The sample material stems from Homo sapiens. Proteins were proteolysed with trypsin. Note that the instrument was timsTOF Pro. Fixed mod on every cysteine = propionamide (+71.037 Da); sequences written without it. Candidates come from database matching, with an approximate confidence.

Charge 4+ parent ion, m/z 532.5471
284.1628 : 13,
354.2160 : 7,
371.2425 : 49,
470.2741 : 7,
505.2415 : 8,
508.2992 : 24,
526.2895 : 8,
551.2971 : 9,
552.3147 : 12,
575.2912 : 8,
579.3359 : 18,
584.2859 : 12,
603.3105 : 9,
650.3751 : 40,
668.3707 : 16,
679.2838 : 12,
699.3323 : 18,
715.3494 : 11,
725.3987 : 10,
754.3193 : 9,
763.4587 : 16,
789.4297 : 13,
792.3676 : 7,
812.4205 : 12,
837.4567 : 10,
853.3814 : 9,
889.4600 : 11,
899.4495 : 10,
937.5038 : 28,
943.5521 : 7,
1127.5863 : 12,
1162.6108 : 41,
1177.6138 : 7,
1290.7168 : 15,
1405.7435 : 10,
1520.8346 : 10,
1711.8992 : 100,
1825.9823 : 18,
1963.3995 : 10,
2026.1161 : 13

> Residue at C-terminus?
Arginine (R)

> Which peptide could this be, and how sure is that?
TSIIHGIDKPQCLAAHPVR
Reliability: 99%

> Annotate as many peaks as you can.
y3+ at 371.2425; y10+ at 1162.6108; y6+ at 650.3751; y8+ at 937.5038; y4+ at 508.2992; y16+ at 1825.9823; y5+ at 579.3359; y7+ at 763.4587; y11+ at 1290.7168; b3-H2O+ at 284.1628; y18+ at 2026.1161; b5+ at 552.3147; int(PQCLA) at 584.2859; b8+ at 837.4567; y12+ at 1405.7435; y3-NH3+ at 354.2160

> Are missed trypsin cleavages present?
Zero missed sites.

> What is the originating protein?
Low-density lipoprotein receptor-related protein 1B (LRP1B, Q9NZR2), residues 1686 to 1704.

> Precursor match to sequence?
Error in ppm: +8.2 (calculated m/z 532.5427).

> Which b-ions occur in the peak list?
b5 and b8.